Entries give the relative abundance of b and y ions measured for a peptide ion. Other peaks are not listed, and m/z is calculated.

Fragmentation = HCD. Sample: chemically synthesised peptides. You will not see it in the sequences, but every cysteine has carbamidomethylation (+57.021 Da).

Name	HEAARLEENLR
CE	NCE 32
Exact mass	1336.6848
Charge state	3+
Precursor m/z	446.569
#peak_mz  Rel. Int.  Ion
175.119  120  y1+
267.109  130  b2+
283.146  20  b5++
288.203  30  y2+
402.246  60  y3+
404.209  10  b7++
468.730  20  b8++
500.780  50  y8++
525.752  80  b9++
531.289  80  y4+
536.299  610  y9++
600.820  1000  y10++
660.331  70  y5+
773.415  70  y6+
1050.496  10  b9+
//

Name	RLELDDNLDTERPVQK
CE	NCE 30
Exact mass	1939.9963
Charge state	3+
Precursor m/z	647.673
#peak_mz  Rel. Int.  Ion
270.192  30  b2+
314.200  420  y5++
399.235  80  b3+
428.712  30  b7++
429.246  130  y7++
485.254  90  b8++
486.759  100  y8++
512.319  80  b4+
542.767  50  b9++
543.301  40  y9++
593.291  90  b10++
600.323  30  y10++
627.394  1000  y5+
657.836  30  y11++
742.373  240  b6+
756.436  180  y6+
856.416  690  b7+
857.484  380  y7+
969.500  140  b8+
972.511  410  y8+
1084.527  250  b9+
1185.575  40  b10+
1314.617  110  b11+
//

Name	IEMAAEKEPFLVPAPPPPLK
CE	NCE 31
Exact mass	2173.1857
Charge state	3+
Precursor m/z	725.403
#peak_mz  Rel. Int.  Ion
147.113  10  y1+
243.134  190  b2+
276.181  20  y5++
324.708  470  y6++
357.250  30  y3+
374.174  40  b3+
408.753  210  y8++
445.212  30  b4+
454.302  190  y4+
458.287  20  y9++
500.244  30  b9++
516.249  10  b5+
551.355  220  y5+
573.779  40  b10++
645.291  30  b6+
648.408  1000  y6+
719.445  80  y7+
773.386  30  b7+
816.498  590  y8+
902.429  120  b8+
915.566  40  y9+
999.482  10  b9+
1146.550  140  b10+
1259.634  110  b11+
1272.771  30  y12+
1358.702  60  b12+
//